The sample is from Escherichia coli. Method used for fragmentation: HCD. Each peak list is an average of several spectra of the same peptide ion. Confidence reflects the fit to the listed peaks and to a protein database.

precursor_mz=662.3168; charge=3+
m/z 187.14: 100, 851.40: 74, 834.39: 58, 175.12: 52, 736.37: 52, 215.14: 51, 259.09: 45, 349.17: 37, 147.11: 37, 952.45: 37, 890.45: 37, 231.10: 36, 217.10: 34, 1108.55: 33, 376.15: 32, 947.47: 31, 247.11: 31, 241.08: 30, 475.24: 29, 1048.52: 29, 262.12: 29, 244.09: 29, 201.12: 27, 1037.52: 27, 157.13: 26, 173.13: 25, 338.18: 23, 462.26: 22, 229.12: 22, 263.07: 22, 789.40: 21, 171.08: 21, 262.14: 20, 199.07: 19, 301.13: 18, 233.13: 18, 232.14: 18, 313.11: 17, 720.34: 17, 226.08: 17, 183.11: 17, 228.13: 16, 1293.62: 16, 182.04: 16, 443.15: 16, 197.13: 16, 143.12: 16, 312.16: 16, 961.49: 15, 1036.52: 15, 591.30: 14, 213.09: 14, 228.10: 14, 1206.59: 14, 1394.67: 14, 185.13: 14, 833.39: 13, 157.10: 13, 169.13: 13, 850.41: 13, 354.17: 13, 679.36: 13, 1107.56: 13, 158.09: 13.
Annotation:
| m/z | ion |
|---|---|
| 175.12 | y1 |
| 890.45 | y7 |
| 475.24 | y3 |
| 1048.52 | y9 |
| 262.12 | b2 |
| 338.18 | y2 |
| 789.40 | y6 |
| 1293.62 | y12 |
| 961.49 | y8 |
| 1206.59 | y11 |
| 1394.67 | y13 |
| 158.09 | y1-NH3 |
Proposed sequence: FNESITSGTSATQSVHYR
Confidence in the match: secure, 99%
Modifications: none
Elemental formula: C84H129N25O31
Theoretical neutral mass: 1983.9286 Da
Explained intensity: 18%
Bond coverage: 11 of 17
Order not fixed by the main ion series: F1-N2, E3-I5, G8-T9, Q13-V15